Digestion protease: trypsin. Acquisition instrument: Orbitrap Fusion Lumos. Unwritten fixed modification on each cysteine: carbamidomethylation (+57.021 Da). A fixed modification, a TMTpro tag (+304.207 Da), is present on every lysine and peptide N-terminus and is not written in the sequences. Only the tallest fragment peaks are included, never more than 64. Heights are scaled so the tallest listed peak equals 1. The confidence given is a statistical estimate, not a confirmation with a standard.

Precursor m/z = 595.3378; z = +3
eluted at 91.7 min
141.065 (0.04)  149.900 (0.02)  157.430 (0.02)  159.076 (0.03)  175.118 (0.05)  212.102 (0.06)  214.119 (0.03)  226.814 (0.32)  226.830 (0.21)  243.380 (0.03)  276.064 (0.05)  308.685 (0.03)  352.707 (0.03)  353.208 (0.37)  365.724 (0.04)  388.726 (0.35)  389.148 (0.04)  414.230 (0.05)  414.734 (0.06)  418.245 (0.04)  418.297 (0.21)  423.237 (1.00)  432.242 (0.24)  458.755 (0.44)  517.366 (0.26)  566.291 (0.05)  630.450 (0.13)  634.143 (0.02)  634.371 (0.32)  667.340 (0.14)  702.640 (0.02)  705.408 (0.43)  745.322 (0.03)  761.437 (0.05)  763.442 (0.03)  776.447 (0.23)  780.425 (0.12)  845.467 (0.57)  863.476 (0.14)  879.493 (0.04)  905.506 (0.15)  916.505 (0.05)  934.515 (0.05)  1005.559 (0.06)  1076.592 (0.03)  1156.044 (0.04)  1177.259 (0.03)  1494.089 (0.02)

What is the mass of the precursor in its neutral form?
1782.992 Da, i.e. (m/z − 1.00728) × 3.

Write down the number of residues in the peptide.
The peptide is 12 residues long.

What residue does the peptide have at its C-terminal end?
It is arginine (R).

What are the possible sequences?
* LVLCDVLTYVER (confidence 99%)

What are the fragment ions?
y(1) (175.118), y(4) (566.291), y(5) (667.340), y(6) (780.425), y(7) (879.493), b(1) (418.297), b(2) (517.366), b(3) (630.450), b(5) (905.506)

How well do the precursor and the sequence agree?
The theoretical value, m/z 595.3364, yields a relative error of +2.3 ppm.

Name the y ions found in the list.
y1, y4, y5, y6 and y7.